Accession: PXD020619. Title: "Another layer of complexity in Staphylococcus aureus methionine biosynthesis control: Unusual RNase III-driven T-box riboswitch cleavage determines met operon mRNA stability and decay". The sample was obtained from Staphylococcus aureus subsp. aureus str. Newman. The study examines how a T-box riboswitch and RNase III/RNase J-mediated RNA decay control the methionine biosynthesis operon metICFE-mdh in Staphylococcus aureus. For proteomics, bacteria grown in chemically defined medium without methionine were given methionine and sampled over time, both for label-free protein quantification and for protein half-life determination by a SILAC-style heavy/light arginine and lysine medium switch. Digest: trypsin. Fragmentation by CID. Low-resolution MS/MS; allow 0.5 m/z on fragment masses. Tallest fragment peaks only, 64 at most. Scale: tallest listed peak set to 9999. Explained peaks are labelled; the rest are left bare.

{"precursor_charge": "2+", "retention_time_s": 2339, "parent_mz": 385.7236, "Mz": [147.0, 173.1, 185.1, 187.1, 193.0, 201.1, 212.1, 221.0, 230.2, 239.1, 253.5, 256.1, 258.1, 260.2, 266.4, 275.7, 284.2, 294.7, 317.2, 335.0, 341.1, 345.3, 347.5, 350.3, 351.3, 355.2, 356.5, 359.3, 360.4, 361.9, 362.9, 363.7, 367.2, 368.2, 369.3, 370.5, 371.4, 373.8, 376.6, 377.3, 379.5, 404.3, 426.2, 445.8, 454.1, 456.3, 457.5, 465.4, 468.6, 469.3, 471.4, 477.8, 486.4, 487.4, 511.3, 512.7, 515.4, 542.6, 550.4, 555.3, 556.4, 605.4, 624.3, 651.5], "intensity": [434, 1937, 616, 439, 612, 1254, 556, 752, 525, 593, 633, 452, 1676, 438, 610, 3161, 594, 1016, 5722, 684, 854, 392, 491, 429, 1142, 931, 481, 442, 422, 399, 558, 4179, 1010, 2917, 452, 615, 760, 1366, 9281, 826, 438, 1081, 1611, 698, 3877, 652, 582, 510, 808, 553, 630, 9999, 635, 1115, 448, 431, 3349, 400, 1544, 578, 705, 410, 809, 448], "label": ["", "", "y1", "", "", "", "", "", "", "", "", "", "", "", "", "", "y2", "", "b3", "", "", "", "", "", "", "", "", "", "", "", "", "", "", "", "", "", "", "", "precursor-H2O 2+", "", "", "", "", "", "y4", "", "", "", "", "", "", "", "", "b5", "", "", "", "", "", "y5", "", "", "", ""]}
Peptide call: TNTGIVR[Label:13C(6)15N(4)]
Est. probability: 0.98
Modifications: a heavy SILAC label on R7; Mass error: +0.6 ppm; Cleavages seen: 4 of 6; Protein: Nuclease (CV021_12805, A0A6B5FBB4); Species: Staphylococcus aureus; Measured neutral mass: 769.433 Da